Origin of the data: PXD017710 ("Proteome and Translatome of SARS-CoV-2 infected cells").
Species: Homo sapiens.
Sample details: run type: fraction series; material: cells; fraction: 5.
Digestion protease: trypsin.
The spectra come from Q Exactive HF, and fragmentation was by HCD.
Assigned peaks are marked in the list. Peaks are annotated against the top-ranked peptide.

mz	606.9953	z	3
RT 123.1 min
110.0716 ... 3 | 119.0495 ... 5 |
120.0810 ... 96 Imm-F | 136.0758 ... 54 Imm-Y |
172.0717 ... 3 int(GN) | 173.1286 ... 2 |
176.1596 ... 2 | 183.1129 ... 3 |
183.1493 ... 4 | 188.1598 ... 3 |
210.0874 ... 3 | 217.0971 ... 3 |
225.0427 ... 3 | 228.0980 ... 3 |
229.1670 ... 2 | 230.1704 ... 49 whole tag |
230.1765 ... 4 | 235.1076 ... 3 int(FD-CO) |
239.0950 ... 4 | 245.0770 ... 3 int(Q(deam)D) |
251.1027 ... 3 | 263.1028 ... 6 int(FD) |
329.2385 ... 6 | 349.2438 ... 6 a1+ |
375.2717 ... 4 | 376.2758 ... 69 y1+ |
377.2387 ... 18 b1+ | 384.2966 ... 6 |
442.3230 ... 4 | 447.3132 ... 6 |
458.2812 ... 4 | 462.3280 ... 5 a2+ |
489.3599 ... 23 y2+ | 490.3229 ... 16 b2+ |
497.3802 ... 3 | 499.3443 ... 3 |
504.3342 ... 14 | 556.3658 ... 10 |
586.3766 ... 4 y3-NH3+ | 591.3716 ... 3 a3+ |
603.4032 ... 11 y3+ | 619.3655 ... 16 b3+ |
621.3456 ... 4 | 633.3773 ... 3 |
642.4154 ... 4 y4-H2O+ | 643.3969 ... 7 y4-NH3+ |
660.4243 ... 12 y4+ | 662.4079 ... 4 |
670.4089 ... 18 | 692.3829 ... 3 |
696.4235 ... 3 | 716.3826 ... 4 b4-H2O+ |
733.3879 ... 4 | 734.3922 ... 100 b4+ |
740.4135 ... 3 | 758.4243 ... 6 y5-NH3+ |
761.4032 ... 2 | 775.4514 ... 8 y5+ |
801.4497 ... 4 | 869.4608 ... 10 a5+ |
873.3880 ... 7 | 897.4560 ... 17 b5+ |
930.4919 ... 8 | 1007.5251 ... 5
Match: (tmt)-FLQ(deam)DYFDGNLK(tmt)
Probability correct: 0.99
Mods: a TMT 6/10/11-plex tag on the N-terminus, deamidation on Q3 and a TMT 6/10/11-plex tag on K11
Formula: C80[13C]8H129N15[15N]2O24
Calculated monoisotopic mass: 1817.9605 Da
Precursor error: +1.9 ppm
Explained intensity: 76%
Bond coverage: 10 of 10
Neutral mass: 1817.964 Da